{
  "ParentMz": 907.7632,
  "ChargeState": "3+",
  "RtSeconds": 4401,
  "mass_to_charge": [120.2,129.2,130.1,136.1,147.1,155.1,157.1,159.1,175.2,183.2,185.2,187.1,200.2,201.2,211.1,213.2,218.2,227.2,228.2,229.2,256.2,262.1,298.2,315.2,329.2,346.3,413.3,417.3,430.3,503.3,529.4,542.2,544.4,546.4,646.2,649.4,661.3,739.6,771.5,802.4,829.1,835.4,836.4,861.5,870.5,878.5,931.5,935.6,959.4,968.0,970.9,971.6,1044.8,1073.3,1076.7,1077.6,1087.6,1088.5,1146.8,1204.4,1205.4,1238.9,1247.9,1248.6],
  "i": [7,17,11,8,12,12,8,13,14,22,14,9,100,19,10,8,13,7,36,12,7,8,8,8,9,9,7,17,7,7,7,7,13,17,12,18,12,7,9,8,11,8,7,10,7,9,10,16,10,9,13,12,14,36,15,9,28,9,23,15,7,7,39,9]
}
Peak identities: 147.1 (y1); 218.2 (y2); 346.3 (y3); 417.3 (y4); 546.4 (y5); 661.3 (y6); 861.5 (y8); 1087.6 (y10); 544.4 (y10^2); 771.5 (y14^2); 829.1 (y15^2); 878.5 (y16^2); 935.6 (y17^2); 970.9 (y18^2); 1044.8 (y19^2); 1073.3 (y20^2); 1146.8 (y21^2); 1204.4 (y22^2); 1247.9 (y23^2); 228.2 (b2); 315.2 (b3); 430.3 (b4); 129.2 (y1-H2O); 329.2 (y3-NH3); 529.4 (y5-NH3); 211.1 (b2-NH3); 298.2 (b3-NH3); 413.3 (b4-NH3); 835.4 (b8-NH3); 200.2 (a2 or y2-H2O); 120.2 (imm F)
Rank 1: NLSDFGFANVDRNPSPESLDEAQAK
Match confidence: 0.99
Other possibilities: none in contention
Error: -0.0 ppm | Bonds covered: 18 of 24 | Precursor neutral mass: 2720.268 Da | Order not shown by the fragments: N1-L2, R12-S15, P16-E17, S18-L19

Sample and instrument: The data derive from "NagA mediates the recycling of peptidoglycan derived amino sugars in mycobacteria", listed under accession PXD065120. The biological source of the sample is Mycolicibacterium smegmatis. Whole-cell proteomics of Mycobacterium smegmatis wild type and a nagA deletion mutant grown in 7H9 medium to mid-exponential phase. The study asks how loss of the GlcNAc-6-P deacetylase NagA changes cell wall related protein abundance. Peptides were generated by digestion with trypsin. The instrument was Orbitrap Fusion. Fragment m/z values are accurate only to about 0.5.